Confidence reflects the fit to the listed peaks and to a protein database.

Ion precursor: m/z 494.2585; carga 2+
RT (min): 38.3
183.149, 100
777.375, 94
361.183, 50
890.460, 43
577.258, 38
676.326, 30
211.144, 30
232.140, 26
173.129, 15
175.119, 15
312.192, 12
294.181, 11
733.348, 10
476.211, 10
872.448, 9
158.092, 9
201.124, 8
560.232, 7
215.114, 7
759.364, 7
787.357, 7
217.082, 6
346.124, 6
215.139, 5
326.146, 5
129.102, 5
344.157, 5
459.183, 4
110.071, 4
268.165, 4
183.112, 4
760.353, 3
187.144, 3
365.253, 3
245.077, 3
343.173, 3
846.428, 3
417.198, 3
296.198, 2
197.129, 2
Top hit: PLTVTDEGR
Certainty: confident
Other possibilities: none in contention
Formula: C41H70N12O16 | Theoretical neutral mass: 986.5033 Da | Mass error: -0.8 ppm | Cleavages seen: 8 of 8 | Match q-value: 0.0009 | Neutral mass: 986.502 Da
Fragment ions: 158.092 -> y1-NH3, 173.129 -> TV-CO internal, 175.119 -> y1, 183.112 -> TV-H2O internal, 183.149 -> a2, 187.144 -> LT-CO internal, 197.129 -> LT-H2O internal, 201.124 -> TV internal, 211.144 -> b2, 215.114 -> y2-NH3, 215.139 -> LT internal, 217.082 -> TD internal, 232.140 -> y2, 245.077 -> DE internal, 294.181 -> b3-H2O, 312.192 -> b3, 343.173 -> y3-H2O, 344.157 -> y3-NH3, 346.124 -> TDE internal, 361.183 -> y3, 417.198 -> TVTD internal, 459.183 -> y4-NH3, 476.211 -> y4, 560.232 -> y5-NH3, 577.258 -> y5, 676.326 -> y6, 759.364 -> y7-H2O, 760.353 -> y7-NH3, 777.375 -> y7, 872.448 -> y8-H2O, 890.460 -> y8

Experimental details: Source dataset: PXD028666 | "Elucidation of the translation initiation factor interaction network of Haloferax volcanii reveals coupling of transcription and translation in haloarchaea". The sample comes from Haloferax volcanii. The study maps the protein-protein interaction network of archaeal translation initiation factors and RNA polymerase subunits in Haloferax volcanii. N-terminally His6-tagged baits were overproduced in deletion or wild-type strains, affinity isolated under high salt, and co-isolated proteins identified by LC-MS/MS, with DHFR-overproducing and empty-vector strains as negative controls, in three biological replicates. Conditions of this sample: material: cytoplasmic extract, nickel affinity eluate; extract: His6-tag co-affinity isolation, tryptic digest. Proteolytic enzyme: trypsin. MS2 spectra: HCD, acquired on LTQ Orbitrap Velos.